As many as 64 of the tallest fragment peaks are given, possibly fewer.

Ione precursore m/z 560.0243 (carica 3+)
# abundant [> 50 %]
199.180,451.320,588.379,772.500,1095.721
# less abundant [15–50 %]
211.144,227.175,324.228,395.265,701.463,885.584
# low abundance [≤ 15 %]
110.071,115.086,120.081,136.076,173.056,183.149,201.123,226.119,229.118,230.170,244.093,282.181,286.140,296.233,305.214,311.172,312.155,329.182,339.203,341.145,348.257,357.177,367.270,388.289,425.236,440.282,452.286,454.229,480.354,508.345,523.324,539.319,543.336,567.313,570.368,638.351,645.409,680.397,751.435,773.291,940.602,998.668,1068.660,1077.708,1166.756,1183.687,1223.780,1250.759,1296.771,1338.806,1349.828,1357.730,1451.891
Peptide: LLLDGAPLIAIHK(tmtpro)
Estimated confidence: 99%
Modified residues: a TMTpro tag on K13 | Theoretical neutral mass: 1677.0514 Da | Share of listed intensity explained: 83% | Backbone bonds with an ion: 11 of 12 | Protein match: Haloacid dehalogenase-like hydrolase domain-containing protein 2 (Hdhd2, Q6AYR6) | Position in protein: 133-145 | Species: Rattus norvegicus
Explained peaks: 588.379 [y2], 199.180 [a2], 772.500 [y4], 1095.721 [y7], 451.320 [y1], 701.463 [y3], 227.175 [b2], 885.584 [y5], 211.144 [internal-PL], 395.265 [internal-APLI], 324.228 [internal-PLI], 183.149 [internal-PL-CO], 286.140 [internal-LDG], 1338.806 [y10], 1451.891 [y11], 110.071 [Imm-H], 998.668 [y6], 1223.780 [y9], 305.214 [cleaved tag], 508.345 [internal-PLIAI], 244.093 [internal-DGA], 357.177 [internal-LDGA], 229.118 [internal-LD], 341.145 [internal-DGAP], 339.203 [internal-GAPL], 645.409 [internal-PLIAIH], 282.181 [internal-APL], 226.119 [internal-GAP], 570.368 [y2-H2O], 201.123 [internal-LD-CO], 1166.756 [y8], 173.056 [internal-DG], 680.397 [b7]

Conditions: Origin (species): Rattus norvegicus. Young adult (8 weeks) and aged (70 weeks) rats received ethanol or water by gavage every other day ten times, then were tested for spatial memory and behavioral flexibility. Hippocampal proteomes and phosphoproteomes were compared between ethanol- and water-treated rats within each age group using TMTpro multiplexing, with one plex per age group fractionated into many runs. Recorded for this sample: material: hippocampus; time: young adult (8 weeks old at start); tmt mix: ethanol gavage and water gavage rats; fraction: 14. Proteolysis: trypsin. Spectrometer: Q Exactive HF.